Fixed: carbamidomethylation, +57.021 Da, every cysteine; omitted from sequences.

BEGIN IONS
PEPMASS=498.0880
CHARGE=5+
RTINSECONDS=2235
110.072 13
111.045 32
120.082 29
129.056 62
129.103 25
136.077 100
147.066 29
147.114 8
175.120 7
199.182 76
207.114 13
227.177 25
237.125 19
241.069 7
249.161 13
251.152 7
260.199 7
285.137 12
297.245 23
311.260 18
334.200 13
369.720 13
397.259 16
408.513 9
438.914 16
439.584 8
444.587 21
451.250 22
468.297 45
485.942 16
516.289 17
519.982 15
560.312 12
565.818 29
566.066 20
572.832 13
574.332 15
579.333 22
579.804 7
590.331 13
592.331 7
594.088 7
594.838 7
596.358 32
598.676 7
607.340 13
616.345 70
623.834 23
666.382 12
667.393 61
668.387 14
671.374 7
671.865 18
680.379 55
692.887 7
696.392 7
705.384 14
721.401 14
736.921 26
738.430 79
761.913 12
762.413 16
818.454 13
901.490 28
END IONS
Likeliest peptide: IIFKRQETKEAQLYAAQAHLK
Match confidence: secure, 99%
Formula: C113H184N32O31
Mass error: +9.3 ppm
Source protein: Nuclear autoantigenic sperm protein (NASP, P49321)
Precursor neutral mass: 2485.404 Da
Fragment matches: y1 at 147.114, y2 at 260.199, y3 at 397.259, y4 at 468.297, y5 at 596.358, y6 at 667.393, y6++ at 334.200, y7 at 738.430, y7++ at 369.720, y8 at 901.490, y8++ at 451.250, y11++ at 607.340, y12++ at 671.865, b2 at 227.177, b12++ at 736.921, y1-H2O at 129.103, y5-NH3 at 579.333, y7-NH3 at 721.401, a2 at 199.182, internal HL at 251.152, imm H at 110.072, imm F at 120.082, imm Y at 136.077

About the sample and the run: The specimen is from Homo sapiens. The proteins had been digested by trypsin. The method of fragmentation was HCD.